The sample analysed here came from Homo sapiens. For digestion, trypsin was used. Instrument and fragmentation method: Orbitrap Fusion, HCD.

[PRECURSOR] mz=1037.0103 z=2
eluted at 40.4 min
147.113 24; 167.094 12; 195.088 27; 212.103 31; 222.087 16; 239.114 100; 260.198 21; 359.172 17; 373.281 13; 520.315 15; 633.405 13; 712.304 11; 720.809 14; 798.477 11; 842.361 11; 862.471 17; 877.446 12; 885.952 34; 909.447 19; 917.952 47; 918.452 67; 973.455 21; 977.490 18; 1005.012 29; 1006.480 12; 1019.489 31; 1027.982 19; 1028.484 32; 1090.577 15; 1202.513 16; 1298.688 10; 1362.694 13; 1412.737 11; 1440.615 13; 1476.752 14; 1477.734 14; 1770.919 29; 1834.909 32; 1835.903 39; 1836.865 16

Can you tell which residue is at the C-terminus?
K (lysine).

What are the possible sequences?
{"THPNFNGNTLDNDIM[Oxidation]LIK": "99%"}

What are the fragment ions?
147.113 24 y1; 167.094 12 ?; 195.088 27 ?; 212.103 31 int. PN; 222.087 16 ?; 239.114 100 b2; 260.198 21 y2; 359.172 17 int. PNF; 373.281 13 y3; 520.315 15 y4; 633.405 13 y5; 712.304 11 b13-17(2+); 720.809 14 b13(2+); 798.477 11 y7-64; 842.361 11 b15-17(2+); 862.471 17 y7; 877.446 12 ?; 885.952 34 y16-64(2+); 909.447 19 y16-17(2+); 917.952 47 y16(2+); 918.452 67 y16(2+) M+1; 973.455 21 ?; 977.490 18 y8; 1005.012 29 prec-64(2+); 1006.480 12 ?; 1019.489 31 ?; 1027.982 19 ?; 1028.484 32 prec-17(2+); 1090.577 15 y9; 1202.513 16 ?; 1298.688 10 y12-64; 1362.694 13 y12; 1412.737 11 y13-64; 1440.615 13 b13; 1476.752 14 y13; 1477.734 14 ?; 1770.919 29 ?; 1834.909 32 y16; 1835.903 39 y16 M+1; 1836.865 16 ?